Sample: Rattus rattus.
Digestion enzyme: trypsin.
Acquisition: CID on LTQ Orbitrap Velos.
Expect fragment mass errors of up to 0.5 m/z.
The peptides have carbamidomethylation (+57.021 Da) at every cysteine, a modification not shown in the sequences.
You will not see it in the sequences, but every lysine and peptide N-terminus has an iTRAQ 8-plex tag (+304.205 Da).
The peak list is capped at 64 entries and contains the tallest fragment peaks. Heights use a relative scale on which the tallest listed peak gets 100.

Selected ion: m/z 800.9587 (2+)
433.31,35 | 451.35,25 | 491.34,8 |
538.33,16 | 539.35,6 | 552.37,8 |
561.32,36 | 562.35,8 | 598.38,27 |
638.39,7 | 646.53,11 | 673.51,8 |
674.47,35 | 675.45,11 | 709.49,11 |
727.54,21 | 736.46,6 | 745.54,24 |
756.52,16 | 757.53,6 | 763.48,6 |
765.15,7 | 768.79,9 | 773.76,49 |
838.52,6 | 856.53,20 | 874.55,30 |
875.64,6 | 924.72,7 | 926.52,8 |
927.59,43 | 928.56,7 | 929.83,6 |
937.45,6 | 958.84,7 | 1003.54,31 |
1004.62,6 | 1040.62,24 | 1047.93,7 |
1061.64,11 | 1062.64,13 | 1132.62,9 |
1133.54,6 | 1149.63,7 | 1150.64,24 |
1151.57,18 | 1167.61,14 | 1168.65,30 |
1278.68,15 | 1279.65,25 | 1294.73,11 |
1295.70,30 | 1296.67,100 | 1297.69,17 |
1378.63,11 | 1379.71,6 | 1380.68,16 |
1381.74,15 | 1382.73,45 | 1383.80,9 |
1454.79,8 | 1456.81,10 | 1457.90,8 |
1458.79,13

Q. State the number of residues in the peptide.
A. Residues: 8.

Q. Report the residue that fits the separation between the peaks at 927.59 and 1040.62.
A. That is a gap of 113.03, so it matches leucine or isoleucine (L/I) (residue mass 113.08).

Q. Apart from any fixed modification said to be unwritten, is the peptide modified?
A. The answer is no.

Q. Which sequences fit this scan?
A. QQIAEEFK (99%)

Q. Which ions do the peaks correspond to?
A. b1 = 433.31, y1 = 451.35, b2 = 561.32, b2 M+1 = 562.35, y2 = 598.38, a3 = 646.53, b3 = 674.47, b3 M+1 = 675.45, y3-H2O = 709.49, y3 = 727.54, b4 = 745.54, y4-H2O = 838.52, y4 = 856.53, b5 = 874.55, b5 M+1 = 875.64, y5 = 927.59, y5 M+1 = 928.56, b6 = 1003.54, b6 M+1 = 1004.62, y6 = 1040.62, b7-H2O = 1132.62, b7 = 1150.64, b7 M+1 = 1151.57, y7 = 1168.65

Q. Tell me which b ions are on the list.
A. b1, b2, b3, b4, b5, b6 and b7.

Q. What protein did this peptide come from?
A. Annexin A5 (Anxa5, P14668, Rattus norvegicus), residues 49 to 56.

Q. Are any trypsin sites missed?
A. Zero missed sites.

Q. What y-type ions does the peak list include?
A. y1, y2, y3, y4, y5, y6 and y7.